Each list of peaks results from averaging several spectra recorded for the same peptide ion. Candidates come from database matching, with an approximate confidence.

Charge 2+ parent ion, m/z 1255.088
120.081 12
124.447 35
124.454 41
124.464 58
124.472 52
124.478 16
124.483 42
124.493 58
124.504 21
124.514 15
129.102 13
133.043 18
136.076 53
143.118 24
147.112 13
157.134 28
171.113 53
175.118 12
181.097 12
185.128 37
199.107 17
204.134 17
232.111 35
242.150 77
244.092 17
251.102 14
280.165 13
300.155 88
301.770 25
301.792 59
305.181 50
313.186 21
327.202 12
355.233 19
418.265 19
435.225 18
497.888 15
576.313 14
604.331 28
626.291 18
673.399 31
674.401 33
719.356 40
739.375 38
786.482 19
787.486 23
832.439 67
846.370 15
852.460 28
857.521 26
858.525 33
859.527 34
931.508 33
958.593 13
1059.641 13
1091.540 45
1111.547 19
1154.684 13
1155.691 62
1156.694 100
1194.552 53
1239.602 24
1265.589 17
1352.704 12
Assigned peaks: 147.112 = y1 +K; 204.134 = y2 +G; 305.181 = y3 +T; 418.265 = y4 +I; 604.331 = y6 +GE; 719.356 = y7 +D; 832.439 = y8 +L; 931.508 = y9 +V; 1091.540 = y10 +C(cam); 626.291 = b5; 739.375 = b6 +I; 852.460 = b7 +I; 129.102 = y1-H2O; 300.155 = int GEI; 576.313 = int PDHLI; 133.043 = C(cam) immonium; 136.076 = Y immonium
Match: YPDHLIIGS(ph)DQVC(cam)VLDGEITGK
Certainty: confident
Modified residues: phosphorylation on S9 and carbamidomethylation on C13; Molecular formula: C106H170N27O39PS; Share of listed intensity explained: 29%; Source protein: 7-methyl-GTP pyrophosphatase (yceF, P0A729); Protein's organism: Escherichia coli

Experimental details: Source organism: Escherichia coli. Peptides were fragmented with HCD.